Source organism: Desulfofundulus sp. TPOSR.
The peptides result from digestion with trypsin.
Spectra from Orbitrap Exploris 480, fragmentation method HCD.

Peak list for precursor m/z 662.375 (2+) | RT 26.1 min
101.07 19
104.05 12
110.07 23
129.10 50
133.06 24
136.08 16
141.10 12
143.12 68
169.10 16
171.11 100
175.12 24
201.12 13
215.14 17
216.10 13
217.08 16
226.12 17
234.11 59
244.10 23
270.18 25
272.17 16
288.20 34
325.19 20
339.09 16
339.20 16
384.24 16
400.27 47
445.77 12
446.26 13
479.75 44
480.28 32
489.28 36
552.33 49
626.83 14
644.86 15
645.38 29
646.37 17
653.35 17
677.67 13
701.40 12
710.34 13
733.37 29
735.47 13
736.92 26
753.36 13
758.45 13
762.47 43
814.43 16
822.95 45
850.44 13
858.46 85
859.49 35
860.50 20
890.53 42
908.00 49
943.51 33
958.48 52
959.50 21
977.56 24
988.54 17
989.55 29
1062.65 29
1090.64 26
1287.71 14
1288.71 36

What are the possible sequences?
GGRIPAPIQSLTN (0.99)

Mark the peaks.
234.11  y2
552.33  b6
762.47  b8
890.53  b9
489.28  b10(2+)
480.28  b10-H2O(2+)
1062.65  a11
1090.64  b11
977.56  b10
133.06  y1
325.19  b7(2+)
101.07  Q immonium
217.08  y2-NH3
384.24  b4
339.20  internal PIQ
446.26  b9(2+) 13C
216.10  y2-H2O
445.77  b9(2+)

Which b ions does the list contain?
b4, b6, b7, b8, b9, b10 and b11.

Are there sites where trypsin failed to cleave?
The chain stayed uncut after R3, which makes 1.

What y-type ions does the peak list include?
y1 and y2.